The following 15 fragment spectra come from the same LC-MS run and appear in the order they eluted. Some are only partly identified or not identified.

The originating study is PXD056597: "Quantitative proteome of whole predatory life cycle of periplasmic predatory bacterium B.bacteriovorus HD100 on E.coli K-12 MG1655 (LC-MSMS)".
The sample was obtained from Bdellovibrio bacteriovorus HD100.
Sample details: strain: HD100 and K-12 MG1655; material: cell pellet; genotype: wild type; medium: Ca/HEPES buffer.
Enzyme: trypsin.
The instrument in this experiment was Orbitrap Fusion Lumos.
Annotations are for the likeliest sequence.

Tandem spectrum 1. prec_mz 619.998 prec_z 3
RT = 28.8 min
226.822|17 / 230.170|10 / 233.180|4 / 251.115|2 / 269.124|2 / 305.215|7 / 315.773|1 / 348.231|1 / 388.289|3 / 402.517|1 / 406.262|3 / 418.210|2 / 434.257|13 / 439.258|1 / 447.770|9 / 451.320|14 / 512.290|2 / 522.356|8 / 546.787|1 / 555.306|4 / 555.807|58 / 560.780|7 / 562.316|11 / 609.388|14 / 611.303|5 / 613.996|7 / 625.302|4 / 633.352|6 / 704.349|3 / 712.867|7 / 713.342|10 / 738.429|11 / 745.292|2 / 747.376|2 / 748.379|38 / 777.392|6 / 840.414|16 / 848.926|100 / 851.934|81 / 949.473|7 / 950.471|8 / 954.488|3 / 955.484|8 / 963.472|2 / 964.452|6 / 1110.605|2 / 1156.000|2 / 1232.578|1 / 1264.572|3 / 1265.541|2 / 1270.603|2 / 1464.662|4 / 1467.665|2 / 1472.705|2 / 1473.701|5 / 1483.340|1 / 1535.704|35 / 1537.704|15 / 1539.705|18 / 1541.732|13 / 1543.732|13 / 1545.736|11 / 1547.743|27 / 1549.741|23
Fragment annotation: whole tag 305.215; a1 406.262; b1 434.257; y5-NH3^2+ 439.258; y5^2+ 447.770; y1 451.320; y6^2+ 512.290; y2 522.356; y7^2+ 555.807; b7^2+ 560.780; b2 562.316; y3 609.388; precursor-H2O^3+ 613.996; b8^2+ 625.302; b3 633.352; y10^2+ 712.867; y4 738.429; b4 748.379; b6 964.452; y7 1110.605; b8-NH3 1232.578
Likeliest peptide: (tmtpro)-EQADSERESAK(tmtpro)
P(correct): 99%

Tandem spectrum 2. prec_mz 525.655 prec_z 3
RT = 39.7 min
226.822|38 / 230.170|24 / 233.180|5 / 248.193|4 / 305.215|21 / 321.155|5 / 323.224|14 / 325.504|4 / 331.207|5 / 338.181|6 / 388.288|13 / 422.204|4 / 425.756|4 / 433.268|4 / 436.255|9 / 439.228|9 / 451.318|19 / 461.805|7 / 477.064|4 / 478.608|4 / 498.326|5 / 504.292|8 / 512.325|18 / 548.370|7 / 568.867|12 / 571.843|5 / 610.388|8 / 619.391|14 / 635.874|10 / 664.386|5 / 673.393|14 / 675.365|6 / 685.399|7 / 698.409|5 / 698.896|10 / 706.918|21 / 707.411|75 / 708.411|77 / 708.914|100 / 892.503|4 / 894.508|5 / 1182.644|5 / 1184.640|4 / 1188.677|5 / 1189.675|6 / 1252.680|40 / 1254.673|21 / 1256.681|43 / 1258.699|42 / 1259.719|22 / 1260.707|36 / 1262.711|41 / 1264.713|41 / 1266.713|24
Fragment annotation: whole tag 305.215; y2-NH3 321.155; y2 338.181; y3-NH3 422.204; b1 433.268; y3 439.228; b3^2+ 461.805; b4^2+ 512.325; b5^2+ 568.867; y7^2+ 571.843; b6-H2O^2+ 610.388; b6^2+ 619.391
Likeliest peptide: (tmtpro)-QK(tmtpro)GTITYR
P(correct): 90%

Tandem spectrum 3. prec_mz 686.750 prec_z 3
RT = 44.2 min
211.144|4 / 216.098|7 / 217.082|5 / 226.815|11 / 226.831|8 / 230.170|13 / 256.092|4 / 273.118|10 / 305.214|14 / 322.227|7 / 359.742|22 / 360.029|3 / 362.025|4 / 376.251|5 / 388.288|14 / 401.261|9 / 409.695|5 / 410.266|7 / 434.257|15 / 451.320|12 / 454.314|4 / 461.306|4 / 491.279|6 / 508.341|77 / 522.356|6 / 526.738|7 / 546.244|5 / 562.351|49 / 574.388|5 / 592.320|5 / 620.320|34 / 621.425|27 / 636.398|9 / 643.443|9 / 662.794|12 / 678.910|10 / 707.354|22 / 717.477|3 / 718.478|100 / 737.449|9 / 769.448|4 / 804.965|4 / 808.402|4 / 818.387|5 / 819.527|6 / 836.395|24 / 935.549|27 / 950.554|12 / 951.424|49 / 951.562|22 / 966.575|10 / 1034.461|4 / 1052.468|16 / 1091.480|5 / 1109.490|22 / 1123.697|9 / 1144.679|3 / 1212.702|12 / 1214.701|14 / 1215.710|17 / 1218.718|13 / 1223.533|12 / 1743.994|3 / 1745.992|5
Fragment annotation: whole tag 305.214; b1 376.251; y1 451.320; b3^2+ 454.314; y2 522.356; b5^2+ 562.351; y3 636.398; y4 737.449; y6 935.549; b5 1123.697
Likeliest peptide: (tmtpro)-AK(tmtpro)VTDPTTNAK(tmtpro)
P(correct): 90%

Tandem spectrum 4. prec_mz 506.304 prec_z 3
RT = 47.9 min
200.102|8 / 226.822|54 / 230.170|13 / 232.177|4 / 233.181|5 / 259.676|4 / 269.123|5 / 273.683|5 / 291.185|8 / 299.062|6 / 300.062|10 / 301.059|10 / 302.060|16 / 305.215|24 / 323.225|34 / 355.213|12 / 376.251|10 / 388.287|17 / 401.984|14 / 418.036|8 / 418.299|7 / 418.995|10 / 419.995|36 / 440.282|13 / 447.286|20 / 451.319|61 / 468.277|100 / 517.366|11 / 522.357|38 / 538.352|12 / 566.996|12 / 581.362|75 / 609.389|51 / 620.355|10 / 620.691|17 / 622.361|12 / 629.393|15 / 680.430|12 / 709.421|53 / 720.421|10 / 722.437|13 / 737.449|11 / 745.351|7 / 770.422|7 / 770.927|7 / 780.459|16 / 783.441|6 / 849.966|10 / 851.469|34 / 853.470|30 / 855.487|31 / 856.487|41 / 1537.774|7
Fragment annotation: QA internal 200.102; whole tag 305.215; a1 440.282; y1 451.319; b1 468.277; y2 522.357; b2 581.362; y3 609.389; b3 709.421; y4-NH3 720.421; y4 737.449; b4 780.459
Likeliest peptide: (tmtpro)-YIQAQSAK(tmtpro)
P(correct): 99%

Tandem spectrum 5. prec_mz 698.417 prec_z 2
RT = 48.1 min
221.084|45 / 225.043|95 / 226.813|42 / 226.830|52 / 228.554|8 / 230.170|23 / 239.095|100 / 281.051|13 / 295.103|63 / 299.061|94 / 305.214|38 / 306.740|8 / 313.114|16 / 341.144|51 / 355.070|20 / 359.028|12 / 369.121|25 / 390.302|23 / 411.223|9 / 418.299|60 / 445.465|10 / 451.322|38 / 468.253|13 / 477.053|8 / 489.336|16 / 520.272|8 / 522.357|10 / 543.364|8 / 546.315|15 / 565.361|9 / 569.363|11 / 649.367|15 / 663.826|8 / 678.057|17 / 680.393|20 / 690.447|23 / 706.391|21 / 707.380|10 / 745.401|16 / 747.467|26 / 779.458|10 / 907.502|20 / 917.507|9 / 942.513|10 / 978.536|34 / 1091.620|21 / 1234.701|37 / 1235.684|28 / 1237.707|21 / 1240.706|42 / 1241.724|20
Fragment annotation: whole tag 305.214; a1 390.302; b1 418.299; y1 451.322; b2 489.336; y2 522.357; b3 649.367; y4 690.447; b4 706.391; y5 747.467; y6 907.502; y7 978.536
Likeliest peptide: (tmtpro)-IAC(cam)GPAAK(tmtpro)
P(correct): 99%

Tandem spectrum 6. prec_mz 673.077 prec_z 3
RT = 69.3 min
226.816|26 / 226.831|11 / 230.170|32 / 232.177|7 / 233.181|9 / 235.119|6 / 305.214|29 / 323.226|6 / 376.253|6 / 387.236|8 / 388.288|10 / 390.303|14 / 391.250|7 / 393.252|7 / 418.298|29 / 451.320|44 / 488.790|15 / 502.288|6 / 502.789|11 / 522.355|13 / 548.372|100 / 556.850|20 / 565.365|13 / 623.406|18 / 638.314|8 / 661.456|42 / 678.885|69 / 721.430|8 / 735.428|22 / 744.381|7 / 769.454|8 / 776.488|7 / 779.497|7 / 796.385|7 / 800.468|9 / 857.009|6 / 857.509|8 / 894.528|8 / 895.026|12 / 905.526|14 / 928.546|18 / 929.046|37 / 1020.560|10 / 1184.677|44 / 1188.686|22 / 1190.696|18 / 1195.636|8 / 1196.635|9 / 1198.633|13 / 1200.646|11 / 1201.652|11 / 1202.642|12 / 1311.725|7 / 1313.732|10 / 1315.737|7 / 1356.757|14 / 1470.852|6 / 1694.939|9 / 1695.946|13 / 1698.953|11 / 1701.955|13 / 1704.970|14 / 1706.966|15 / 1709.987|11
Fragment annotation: whole tag 305.214; a1 390.303; b1 418.298; y1 451.320; y2 548.372; b4^2+ 556.850; b2 565.365; y3 661.456; b6^2+ 678.885; b7^2+ 735.428; y4 776.488; y8^2+ 800.468; y5 905.526; y6 1020.560; b6 1356.757
Likeliest peptide: (tmtpro)-LFK(tmtpro)DEDLPK(tmtpro)
P(correct): 99%

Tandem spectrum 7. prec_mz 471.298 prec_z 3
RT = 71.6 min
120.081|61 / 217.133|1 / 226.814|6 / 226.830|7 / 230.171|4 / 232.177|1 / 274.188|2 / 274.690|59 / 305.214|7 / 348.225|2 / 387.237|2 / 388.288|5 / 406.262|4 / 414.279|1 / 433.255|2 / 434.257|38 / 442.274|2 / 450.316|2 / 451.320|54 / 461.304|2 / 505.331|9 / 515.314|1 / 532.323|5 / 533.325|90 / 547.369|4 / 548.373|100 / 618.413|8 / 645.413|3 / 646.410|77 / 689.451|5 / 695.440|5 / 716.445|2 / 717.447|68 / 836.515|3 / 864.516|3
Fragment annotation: imm F 120.081; y2^2+ 274.690; whole tag 305.214; y3^2+ 348.225; a1 406.262; b1 434.257; y1 451.320; a2 505.331; b2-H2O 515.314; b2 533.325; y2 548.373; a3 618.413; b3 646.410; a4 689.451; y3 695.440; b4 717.447; a5 836.515; b5 864.516
Likeliest peptide: (tmtpro)-EVIAFPK(tmtpro)
P(correct): 99%

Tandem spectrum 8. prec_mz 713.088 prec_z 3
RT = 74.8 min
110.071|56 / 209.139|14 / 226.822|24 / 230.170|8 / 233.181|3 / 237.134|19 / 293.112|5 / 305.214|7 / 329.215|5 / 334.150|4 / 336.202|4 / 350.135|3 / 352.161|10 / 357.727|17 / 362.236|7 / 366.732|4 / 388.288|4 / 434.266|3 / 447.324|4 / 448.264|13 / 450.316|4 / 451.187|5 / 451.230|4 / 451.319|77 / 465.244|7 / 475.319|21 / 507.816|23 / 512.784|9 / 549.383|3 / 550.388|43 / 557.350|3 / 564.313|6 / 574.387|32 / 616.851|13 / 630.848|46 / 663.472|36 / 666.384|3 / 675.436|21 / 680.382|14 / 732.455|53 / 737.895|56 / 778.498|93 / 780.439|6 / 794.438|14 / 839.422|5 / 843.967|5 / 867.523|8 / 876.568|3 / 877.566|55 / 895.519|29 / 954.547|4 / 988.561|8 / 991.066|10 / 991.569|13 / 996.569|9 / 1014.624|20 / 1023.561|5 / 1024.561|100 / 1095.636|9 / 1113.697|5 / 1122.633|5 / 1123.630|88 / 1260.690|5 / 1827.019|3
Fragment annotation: imm H 110.071; VH-CO internal 209.139; VH internal 237.134; YE internal 293.112; whole tag 305.214; VHV internal 336.202; GYE internal 350.135; HVD internal 352.161; b1 362.236; a2 447.324; VHVD internal 451.230; y1 451.319; EVHV internal 465.244; b2 475.319; y6^2+ 507.816; y2 550.388; y7^2+ 557.350; b3 574.387; b9^2+ 630.848; y3 663.472; b4 675.436; b10^2+ 680.382; b5 732.455; b11^2+ 737.895; y4 778.498; b12^2+ 794.438; b13^2+ 843.967; a6 867.523; y5 877.566; b6 895.519; a7 996.569; y6 1014.624; b7 1024.561; a8 1095.636; y7 1113.697; b8 1123.630; b9 1260.690
Likeliest peptide: (tmtpro)-GIVTGYEVHVDLVK(tmtpro)
P(correct): 50%
Other contenders: (tmtpro)-GLVTGYEVHVDLVK(tmtpro) (prob. 50%)

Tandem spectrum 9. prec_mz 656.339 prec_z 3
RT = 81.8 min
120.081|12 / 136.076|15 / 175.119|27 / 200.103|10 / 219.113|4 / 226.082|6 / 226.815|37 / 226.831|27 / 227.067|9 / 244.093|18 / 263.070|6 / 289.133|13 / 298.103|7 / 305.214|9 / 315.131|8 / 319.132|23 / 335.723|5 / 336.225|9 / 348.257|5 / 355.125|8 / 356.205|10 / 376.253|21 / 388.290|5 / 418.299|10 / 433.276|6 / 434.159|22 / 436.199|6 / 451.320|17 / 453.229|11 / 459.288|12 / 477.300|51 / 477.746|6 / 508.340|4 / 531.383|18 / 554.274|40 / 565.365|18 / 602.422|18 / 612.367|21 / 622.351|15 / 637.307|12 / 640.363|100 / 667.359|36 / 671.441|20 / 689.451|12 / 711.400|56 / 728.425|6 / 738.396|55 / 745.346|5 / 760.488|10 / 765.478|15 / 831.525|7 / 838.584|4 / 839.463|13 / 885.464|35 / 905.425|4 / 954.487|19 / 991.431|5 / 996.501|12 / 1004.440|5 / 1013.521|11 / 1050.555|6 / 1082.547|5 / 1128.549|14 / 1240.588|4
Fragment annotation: imm F 120.081; imm Y 136.076; y1 175.119; AQ internal 200.103; FA internal 219.113; QD internal 244.093; y2-NH3 289.133; whole tag 305.214; AQD internal 315.131; a1 348.257; b1 376.253; y3-NH3 436.199; y3 453.229; b2-H2O 459.288; b2 477.300; y4 554.274; a3 612.367; b3-H2O 622.351; b3 640.363; y5 667.359; b4 711.400; y6 738.396; b5 839.463; y7 885.464; b6 954.487; y8-NH3 996.501; y8 1013.521; b7 1082.547; y9 1128.549
Likeliest peptide: (tmtpro)-ATYAQDQFAITFMR
P(correct): 99%

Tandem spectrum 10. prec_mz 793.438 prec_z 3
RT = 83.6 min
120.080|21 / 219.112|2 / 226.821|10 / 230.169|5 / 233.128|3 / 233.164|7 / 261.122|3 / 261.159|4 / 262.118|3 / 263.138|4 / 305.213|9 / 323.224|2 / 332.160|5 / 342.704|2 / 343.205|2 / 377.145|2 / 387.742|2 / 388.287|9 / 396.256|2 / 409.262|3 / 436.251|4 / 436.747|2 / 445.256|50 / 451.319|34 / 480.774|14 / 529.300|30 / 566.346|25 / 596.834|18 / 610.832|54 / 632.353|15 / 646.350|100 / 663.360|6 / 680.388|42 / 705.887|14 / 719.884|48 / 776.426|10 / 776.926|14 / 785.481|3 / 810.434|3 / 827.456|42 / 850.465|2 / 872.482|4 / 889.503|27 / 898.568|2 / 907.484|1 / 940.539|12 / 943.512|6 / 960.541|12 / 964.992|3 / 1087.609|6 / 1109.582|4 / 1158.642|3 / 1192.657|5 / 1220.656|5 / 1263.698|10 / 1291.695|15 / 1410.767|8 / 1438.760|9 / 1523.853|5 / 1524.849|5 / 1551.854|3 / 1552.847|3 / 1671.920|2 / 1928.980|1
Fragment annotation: imm F 120.080; AF internal 219.112; PY-CO internal 233.128; FL-CO internal 233.164; PY internal 261.122; FL internal 261.159; FN internal 262.118; whole tag 305.213; b3^2+ 323.224; APY internal 332.160; FND internal 377.145; b4^2+ 387.742; b5-H2O^2+ 436.251; b5-NH3^2+ 436.747; b5^2+ 445.256; y1 451.319; b6^2+ 480.774; b7^2+ 529.300; y2 566.346; b8^2+ 610.832; b9^2+ 646.350; y3-NH3 663.360; y3 680.388; b10^2+ 719.884; b11^2+ 776.426; b11^2+ M+1 776.926; y4-NH3 810.434; y4 827.456; b5-NH3 872.482; b5 889.503; y5 940.539; b6-NH3 943.512; b6 960.541; y6 1087.609; y7 1158.642; a8 1192.657; b8 1220.656; a9 1263.698; b9 1291.695; a10 1410.767; b10 1438.760; a11 1523.853; a11 M+1 1524.849; b11 1551.854; b11 M+1 1552.847
Likeliest peptide: (tmtpro)-RIAEDAPYAFLFNDK(tmtpro)
P(correct): 99%

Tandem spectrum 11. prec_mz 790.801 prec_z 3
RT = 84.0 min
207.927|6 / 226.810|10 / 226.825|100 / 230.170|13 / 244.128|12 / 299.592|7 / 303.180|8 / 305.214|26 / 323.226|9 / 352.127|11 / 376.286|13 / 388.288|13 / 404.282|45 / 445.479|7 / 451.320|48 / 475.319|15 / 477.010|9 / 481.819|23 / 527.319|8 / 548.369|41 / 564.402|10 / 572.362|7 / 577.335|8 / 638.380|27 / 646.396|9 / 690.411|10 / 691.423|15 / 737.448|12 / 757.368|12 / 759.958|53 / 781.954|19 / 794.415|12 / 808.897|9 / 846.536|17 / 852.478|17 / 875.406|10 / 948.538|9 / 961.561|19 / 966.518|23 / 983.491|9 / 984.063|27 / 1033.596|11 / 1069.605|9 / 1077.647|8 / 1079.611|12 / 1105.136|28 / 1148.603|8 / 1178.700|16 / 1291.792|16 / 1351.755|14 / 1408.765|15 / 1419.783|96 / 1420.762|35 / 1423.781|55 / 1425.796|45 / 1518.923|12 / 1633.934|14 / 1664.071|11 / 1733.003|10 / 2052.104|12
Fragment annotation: whole tag 305.214; a1 376.286; b1 404.282; b2 475.319; y5^2+ 481.819; b3 638.380; y8^2+ 646.396; b4 737.448; y11^2+ 759.958; b5 852.478; y14^2+ 948.538; b7 966.518; y15^2+ 984.063; y6 1077.647; b8 1079.611; y7 1178.700; y8 1291.792; b11 1408.765; y11 1518.923; y12 1633.934; y13 1733.003
Likeliest peptide: (tmtpro)-VAYVDGGILTDLK(tmtpro)IER
P(correct): 99%

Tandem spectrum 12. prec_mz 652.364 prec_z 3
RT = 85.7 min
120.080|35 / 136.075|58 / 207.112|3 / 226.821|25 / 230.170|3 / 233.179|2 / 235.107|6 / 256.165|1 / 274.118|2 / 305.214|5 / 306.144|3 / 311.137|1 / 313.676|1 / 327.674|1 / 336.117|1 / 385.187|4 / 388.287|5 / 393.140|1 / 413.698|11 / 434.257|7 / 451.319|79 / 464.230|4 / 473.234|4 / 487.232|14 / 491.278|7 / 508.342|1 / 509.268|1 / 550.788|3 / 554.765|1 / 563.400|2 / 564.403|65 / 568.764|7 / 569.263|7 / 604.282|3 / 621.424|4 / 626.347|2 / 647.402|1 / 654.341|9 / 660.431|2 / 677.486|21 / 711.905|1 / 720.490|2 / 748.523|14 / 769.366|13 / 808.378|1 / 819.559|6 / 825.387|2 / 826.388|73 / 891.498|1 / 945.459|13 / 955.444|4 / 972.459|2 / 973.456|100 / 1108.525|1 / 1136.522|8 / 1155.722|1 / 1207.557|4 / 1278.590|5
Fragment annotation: imm F 120.080; imm Y 136.075; YA-CO internal 207.112; YA internal 235.107; AAL internal 256.165; whole tag 305.214; YAA internal 306.144; FY internal 311.137; GYD internal 336.117; GYDG internal 393.140; b1 434.257; y1 451.319; b2 491.278; y2 564.403; a3 626.347; b3 654.341; y3 677.486; y4 748.523; b4 769.366; b5-H2O 808.378; y5 819.559; b5 826.388; a6 945.459; b6-H2O 955.444; b6 973.456; a7 1108.525; b7 1136.522; b8 1207.557; b9 1278.590
Likeliest peptide: (tmtpro)-EGYDGFYAALLK(tmtpro)
P(correct): 99%

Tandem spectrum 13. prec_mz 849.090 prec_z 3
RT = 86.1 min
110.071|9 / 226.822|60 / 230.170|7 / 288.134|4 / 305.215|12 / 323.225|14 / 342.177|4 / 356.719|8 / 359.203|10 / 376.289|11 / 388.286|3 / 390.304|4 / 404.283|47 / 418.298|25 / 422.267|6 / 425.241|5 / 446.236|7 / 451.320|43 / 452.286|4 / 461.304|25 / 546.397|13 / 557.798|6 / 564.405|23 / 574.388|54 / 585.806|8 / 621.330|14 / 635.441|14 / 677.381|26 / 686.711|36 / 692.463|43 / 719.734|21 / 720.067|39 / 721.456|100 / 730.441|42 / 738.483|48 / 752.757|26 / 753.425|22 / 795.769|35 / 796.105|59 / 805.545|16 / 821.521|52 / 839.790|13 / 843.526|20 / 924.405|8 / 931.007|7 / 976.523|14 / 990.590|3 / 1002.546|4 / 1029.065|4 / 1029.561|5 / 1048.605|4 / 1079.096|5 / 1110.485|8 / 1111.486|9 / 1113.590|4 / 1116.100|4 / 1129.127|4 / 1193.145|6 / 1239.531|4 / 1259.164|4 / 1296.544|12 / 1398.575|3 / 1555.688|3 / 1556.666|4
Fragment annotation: whole tag 305.215; y3-NH3 342.177; y3 359.203; a1 390.304; b1 418.298; y4 446.236; b4 730.441; b5 843.526; y8 924.405; b6 990.590; y9 1110.485; y9 M+1 1111.486; y10 1239.531; y11 1296.544
Likeliest peptide: (tmtpro)-LPTNIFGTTGEWEDYASPSR
P(correct): 90%

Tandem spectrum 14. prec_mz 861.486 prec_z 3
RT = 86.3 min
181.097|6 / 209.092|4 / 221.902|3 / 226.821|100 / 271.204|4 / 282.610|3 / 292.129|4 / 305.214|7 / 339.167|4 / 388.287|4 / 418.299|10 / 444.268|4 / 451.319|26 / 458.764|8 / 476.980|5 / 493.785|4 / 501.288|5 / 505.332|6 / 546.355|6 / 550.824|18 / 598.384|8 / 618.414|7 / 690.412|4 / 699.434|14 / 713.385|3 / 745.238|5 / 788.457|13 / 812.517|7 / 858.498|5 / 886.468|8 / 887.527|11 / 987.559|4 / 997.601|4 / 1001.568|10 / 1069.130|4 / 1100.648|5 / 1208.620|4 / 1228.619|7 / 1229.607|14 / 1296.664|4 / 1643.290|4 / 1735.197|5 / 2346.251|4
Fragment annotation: whole tag 305.214; b1 418.299; y1 451.319; b2 546.355; y2 598.384; y3 699.434; b5 788.457; y4 812.517; b6 887.527; y6 997.601; b7 1001.568; b8 1100.648
Likeliest peptide: (tmtpro)-LQGGQVNVDDLAANALTFK(tmtpro)
P(correct): 99%

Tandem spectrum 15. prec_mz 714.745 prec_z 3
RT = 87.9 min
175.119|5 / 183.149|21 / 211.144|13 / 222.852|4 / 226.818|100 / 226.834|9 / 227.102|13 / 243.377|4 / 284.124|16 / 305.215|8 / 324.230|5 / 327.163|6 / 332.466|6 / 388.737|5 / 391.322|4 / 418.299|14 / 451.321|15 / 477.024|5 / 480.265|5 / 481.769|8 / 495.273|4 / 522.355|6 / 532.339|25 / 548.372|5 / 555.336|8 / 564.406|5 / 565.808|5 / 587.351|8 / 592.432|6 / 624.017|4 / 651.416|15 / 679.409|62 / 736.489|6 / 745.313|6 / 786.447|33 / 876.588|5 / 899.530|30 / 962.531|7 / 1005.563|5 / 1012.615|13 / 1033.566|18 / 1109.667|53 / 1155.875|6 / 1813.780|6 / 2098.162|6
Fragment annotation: y1 175.119; PL-CO internal 183.149; PL internal 211.144; PE internal 227.102; PEG internal 284.124; whole tag 305.215; PLL internal 324.230; b1 418.299; b2 532.339; y10^2+ 555.336; y5 587.351; a3 651.416; b3 679.409; y7 786.447; y8 899.530; b6 962.531; a7 1005.563; y9 1012.615; b7 1033.566; y10 1109.667
Likeliest peptide: (tmtpro)-INFPEGAPLLAQAELVR
P(correct): 99%